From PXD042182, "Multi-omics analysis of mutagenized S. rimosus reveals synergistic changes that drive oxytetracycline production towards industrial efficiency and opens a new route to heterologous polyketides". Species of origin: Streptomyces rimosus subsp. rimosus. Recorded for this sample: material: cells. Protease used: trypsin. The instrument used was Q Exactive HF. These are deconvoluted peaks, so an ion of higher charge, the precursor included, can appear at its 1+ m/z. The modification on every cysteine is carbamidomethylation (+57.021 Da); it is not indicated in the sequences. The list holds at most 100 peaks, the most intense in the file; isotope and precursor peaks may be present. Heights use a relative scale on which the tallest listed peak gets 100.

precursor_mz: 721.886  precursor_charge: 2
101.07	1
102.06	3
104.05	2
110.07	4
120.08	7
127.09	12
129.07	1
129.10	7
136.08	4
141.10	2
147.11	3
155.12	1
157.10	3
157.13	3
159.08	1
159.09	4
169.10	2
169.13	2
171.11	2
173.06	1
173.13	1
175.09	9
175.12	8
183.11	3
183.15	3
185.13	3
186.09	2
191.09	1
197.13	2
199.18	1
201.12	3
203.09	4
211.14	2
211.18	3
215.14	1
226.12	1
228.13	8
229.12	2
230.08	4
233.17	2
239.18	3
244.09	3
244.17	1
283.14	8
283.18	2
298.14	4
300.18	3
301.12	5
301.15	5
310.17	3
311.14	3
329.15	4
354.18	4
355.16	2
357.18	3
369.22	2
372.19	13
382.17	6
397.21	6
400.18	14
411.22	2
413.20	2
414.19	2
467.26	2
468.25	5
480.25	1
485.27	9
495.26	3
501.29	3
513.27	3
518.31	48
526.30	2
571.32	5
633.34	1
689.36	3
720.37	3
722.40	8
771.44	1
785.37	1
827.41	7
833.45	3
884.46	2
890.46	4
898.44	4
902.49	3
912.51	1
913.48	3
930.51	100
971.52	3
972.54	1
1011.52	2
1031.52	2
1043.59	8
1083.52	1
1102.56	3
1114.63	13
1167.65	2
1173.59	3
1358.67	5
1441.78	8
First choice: GDGVAIPLSDPVFR (0.99)
Chemical formula: C65H103N17O20
Monoisotopic mass: 1441.7565 Da
Share of listed intensity explained: 60%
Bonds covered: 9 of 13
From protein: Lactate 2-monooxygenase (SRIMR7_36960, A0ABY3ZBR5)
Protein positions: 204-217
Fragment matches:
- 120.08: F immonium
- 129.10: GV-CO internal
- 157.10: GV internal
- 157.13: AI-CO internal
- 169.13: PV-CO internal
- 171.11: VA internal
- 173.06: b2
- 173.13: LS-CO internal
- 175.12: y1
- 183.11: LS-H2O internal
- 183.15: IP-CO internal
- 185.13: AI internal
- 197.13: PV internal
- 201.12: LS internal
- 211.14: IP internal
- 228.13: GVA internal
- 230.08: b3
- 301.15: a4
- 311.14: b4-H2O
- 329.15: b4
- 372.19: a5
- 382.17: b5-H2O
- 400.18: b5
- 413.20: PLSD internal
- 485.27: a6
- 495.26: b6-H2O
- 501.29: y4-NH3
- 513.27: b6
- 518.31: y4
- 633.34: y5
- 833.45: y7
- 913.48: y8-NH3
- 930.51: y8
- 1043.59: y9
- 1114.63: y10